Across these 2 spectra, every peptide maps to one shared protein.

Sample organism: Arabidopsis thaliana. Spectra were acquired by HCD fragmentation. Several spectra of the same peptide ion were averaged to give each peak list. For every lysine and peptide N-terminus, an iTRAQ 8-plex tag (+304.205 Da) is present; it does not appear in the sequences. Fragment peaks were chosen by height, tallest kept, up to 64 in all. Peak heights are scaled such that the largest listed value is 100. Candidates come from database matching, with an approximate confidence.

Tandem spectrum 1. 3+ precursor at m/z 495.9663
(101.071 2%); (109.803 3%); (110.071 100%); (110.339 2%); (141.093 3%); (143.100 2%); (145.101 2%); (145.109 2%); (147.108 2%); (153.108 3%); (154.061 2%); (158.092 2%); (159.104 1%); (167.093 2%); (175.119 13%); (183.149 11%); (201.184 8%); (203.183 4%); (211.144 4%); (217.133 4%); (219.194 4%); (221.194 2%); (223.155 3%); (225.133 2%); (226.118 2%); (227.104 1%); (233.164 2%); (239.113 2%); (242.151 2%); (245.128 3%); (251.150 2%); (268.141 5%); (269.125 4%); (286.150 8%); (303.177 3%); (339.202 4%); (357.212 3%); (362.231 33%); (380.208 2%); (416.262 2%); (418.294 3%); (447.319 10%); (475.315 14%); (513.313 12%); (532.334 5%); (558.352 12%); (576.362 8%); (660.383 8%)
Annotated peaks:
y1 +R	175.119
y2 +Q	303.177
y3 +I	416.262
y4 +P	513.313
y5 +F	660.383
b1 +G	362.231
b2 +I	475.315
b3 +T	576.362
b4^2+ +H	357.212
y1-17	158.092
y2-17	286.150
b3-18	558.352
a2	447.319
PI-28 internal	183.149
PI internal	211.144
FP-28 internal	217.133
HL-28 internal	223.155
TH internal	239.113
IQ internal	242.151
FP internal	245.128
HL internal	251.150
PIQ internal	339.202
Q immonium	101.071
H immonium	110.071
Putative IDs:
1. GITHLFPIQR: 99%

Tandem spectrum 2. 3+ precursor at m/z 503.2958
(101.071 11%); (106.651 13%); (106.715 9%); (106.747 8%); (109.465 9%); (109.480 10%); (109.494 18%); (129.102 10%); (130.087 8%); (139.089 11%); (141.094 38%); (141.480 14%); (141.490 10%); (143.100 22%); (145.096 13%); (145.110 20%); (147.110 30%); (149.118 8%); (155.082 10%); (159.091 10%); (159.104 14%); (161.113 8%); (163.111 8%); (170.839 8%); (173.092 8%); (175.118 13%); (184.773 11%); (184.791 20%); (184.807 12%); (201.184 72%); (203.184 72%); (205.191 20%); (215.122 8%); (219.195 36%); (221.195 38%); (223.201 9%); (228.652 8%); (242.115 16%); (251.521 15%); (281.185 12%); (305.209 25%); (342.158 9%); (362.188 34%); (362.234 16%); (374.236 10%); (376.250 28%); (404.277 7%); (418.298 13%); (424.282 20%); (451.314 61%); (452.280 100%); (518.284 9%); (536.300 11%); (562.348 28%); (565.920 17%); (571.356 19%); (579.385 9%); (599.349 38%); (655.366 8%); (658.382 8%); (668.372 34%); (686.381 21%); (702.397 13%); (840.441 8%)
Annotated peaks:
y1 +K	451.314
b1 +F	452.280
b2 +F	599.349
b3 +S	686.381
y2-17	562.348
b3-18	668.372
a1	424.282
a2	571.356
a3	658.382
Q immonium	101.071
whole tag	305.209
Putative IDs:
1. FFSATAQK: 99%

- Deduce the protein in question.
  DEAD-box ATP-dependent RNA helicase 3, chloroplastic (RH3, Q8L7S8).

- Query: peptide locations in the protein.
  GITHLFPIQR (121-130), FFSATAQK (506-513).

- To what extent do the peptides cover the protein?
  2%, that is 18 of 748 residues.